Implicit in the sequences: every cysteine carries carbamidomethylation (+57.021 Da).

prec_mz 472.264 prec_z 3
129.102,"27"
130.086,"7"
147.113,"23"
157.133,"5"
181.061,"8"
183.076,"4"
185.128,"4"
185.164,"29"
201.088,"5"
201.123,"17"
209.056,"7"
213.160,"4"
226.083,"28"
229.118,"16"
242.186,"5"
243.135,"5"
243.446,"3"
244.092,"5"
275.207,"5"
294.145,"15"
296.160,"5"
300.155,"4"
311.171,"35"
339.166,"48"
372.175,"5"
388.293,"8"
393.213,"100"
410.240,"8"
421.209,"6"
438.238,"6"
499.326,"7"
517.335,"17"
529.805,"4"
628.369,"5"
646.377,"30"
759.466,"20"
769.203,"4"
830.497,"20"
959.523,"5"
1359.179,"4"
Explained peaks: y1 = 147.113, y2 = 275.207, y3 = 388.293, y4 = 517.335, y5 = 646.377, y6 = 759.466, y7 = 830.497, y9^2 = 529.805, b2 = 244.092, y1-H2O = 129.102, y1-NH3 = 130.086, y4-H2O = 499.326, y5-H2O = 628.369, b2-H2O = 226.083, b3-H2O = 339.166, b4-H2O = 438.238, internal-AL-CO = 157.133, internal-EA-H2O = 183.076, internal-AL = 185.128, internal-LV-CO = 185.164, internal-EA = 201.088, internal-VE-CO = 201.123, internal-LV = 213.160, internal-VE = 229.118, internal-LK = 242.186, internal-LQ(deam) = 243.135, internal-VEA = 300.155, internal-LQ(deam)E = 372.175
Candidate peptides:
1. ENLVEALQ(deam)ELKK: 99%
Calculated monoisotopic mass: 1413.7715 Da
Protein's organism: Homo sapiens
Measured neutral mass: 1413.770 Da
Residues whose order the peaks leave open: E1-N2, V4-E5

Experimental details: Organism(s): Homo sapiens. Proteins were cut into peptides with trypsin. For these spectra the fragmentation method was HCD.